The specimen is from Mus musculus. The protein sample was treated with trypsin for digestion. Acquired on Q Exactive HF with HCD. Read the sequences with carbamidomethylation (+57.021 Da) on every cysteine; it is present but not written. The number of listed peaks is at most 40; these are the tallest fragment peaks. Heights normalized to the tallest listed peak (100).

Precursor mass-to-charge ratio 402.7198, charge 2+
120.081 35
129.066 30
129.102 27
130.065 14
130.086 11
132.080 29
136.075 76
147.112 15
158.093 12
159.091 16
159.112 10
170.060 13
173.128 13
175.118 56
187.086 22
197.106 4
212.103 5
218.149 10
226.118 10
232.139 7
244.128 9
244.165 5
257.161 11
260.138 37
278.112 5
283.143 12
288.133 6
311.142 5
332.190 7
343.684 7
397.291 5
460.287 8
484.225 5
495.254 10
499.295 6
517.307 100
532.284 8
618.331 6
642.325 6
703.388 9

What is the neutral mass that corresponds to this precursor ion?
Using (m/z − 1.00728) × 2, the mass is 803.425 Da.

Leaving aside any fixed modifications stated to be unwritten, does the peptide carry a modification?
No modifications to list.

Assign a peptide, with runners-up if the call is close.
TWGSVVR, probability 95%

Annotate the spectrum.
y1-17	158.09
Imm-W	159.09
y1	175.12
internal-GSV-18	226.12
internal-GSV	244.13
y2-17	257.16
a2	260.14
b2	288.13
y6-17^2+	343.68
y4	460.29
y5-18	499.30
y5	517.31
y6	703.39

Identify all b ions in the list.
b2.

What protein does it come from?
Zinc finger C3HC-type protein 1 (Zc3hc1, Q80YV2), residues 17 to 23.

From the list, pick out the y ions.
y1, y4, y5 and y6.

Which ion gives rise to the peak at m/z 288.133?
The peak at m/z 288.133 belongs to b2, i.e. the first 2 residues (TW), charge 1+.